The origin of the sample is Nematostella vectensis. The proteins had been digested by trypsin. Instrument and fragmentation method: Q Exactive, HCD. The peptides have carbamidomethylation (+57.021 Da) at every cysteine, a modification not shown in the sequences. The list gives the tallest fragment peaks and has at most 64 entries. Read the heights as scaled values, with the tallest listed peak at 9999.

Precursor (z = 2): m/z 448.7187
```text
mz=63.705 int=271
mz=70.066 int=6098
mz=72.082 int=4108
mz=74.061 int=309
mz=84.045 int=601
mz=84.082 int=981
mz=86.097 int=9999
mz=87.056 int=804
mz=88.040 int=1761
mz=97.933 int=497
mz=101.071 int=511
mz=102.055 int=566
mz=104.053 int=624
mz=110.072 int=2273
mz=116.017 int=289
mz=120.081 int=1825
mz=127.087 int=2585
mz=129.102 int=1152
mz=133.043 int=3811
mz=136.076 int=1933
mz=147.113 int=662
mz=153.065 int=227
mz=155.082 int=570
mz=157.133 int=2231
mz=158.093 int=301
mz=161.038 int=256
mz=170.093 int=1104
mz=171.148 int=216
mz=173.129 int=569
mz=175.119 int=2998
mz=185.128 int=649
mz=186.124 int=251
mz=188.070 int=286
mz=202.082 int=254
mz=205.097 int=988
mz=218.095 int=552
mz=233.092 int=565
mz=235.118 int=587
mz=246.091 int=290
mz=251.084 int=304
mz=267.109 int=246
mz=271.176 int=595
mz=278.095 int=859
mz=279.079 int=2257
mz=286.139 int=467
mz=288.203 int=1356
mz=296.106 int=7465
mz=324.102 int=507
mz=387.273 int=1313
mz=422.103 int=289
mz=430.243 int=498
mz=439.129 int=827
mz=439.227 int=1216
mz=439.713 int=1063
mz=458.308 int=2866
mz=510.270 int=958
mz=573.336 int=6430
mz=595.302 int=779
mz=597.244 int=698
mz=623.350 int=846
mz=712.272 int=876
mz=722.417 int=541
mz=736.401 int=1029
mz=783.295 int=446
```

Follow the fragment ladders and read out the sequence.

The precursor ion at m/z 448.7187 carries charge 2+, so its neutral mass is 895.423 Da.

Take water plus a proton (19.018) as the start and read the y series from the C-terminus:
y1 175.119: +156.101 = R
y2 288.203: +113.084 = L/I
y3 387.273: +99.070 = V
y4 458.308: +71.035 = A
y5 573.336: +115.028 = D
y6 736.401: +163.065 = Y
Difference between MH+ and the last y ion: 160.03 = C(+57.02)

b ladder, starting at 1.007 for a proton, read from the N-terminus:
b2 324.102: +323.095 = a gap that may be C(+57.02) + Y (this step gives no order)
b3 439.129: +115.027 = D

Peptide: CYDAVIR | calculated mass: 895.422 Da. The steps do not tell L from I, so the letters chosen there are not shown by the ladders.

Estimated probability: 99%
Peak identities: immonium V at 72.08; immonium L/I at 86.10; immonium D at 88.04; a1 at 133.04; immonium Y at 136.08; y1-NH3 at 158.09; y1 at 175.12; y2-NH3 at 271.18; DAV internal at 286.14; y2 at 288.20; a2 at 296.11; b2 at 324.10; y3 at 387.27; b3 at 439.13; prec-H2O 2+ at 439.71; y4 at 458.31; y5 at 573.34; y6 at 736.40